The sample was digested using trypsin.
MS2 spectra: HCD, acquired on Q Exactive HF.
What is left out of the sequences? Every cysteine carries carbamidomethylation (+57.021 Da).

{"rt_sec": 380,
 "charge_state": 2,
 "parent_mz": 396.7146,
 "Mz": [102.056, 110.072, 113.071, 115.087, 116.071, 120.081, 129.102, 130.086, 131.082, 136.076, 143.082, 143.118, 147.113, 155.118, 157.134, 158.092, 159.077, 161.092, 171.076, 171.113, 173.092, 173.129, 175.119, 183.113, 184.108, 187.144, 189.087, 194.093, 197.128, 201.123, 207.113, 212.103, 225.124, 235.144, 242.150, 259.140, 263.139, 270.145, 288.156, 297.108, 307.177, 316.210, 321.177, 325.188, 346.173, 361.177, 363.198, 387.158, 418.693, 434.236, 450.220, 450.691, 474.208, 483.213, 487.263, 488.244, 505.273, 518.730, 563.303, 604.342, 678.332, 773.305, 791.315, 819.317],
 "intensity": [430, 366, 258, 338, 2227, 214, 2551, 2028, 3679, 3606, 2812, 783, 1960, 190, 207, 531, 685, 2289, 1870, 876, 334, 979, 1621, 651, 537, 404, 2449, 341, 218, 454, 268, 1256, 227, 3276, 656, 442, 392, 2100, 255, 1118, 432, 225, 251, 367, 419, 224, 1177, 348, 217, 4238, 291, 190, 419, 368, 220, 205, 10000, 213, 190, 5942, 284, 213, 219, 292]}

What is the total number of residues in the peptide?
It contains 8 residues.

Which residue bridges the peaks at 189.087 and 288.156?
A residue mass of 99.068, that of valine (V), matches the observed gap of 99.069.

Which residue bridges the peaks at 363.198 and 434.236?
The distance between the peaks is 71.038, which fits the residue mass of alanine (A), 71.037.

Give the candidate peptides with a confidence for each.
STVAASTR - 99%

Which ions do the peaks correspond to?
mz,ion
115.087,AA-CO internal
131.082,AS-CO internal
143.082,AA internal
143.118,VA-CO internal
158.092,y1-NH3+
159.077,AS internal
161.092,a2+
171.076,b2-H2O+
171.113,VA internal
173.129,TV-CO internal
175.119,y1+
183.113,TV-H2O internal
189.087,b2+
201.123,TV internal
242.150,VAA internal
259.140,y2-NH3+
270.145,b3-H2O+
288.156,b3+
346.173,y3-NH3+
363.198,y3+
434.236,y4+
487.263,y5-H2O+
488.244,y5-NH3+
505.273,y5+
604.342,y6+

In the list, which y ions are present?
y1, y3, y4, y5 and y6.

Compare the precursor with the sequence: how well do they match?
The error is +1.2 ppm relative to the theoretical m/z of 396.7141.

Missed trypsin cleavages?
It has none.

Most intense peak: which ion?
m/z 505.273, ion y5+, the last 5 residues (AASTR), charge 1+.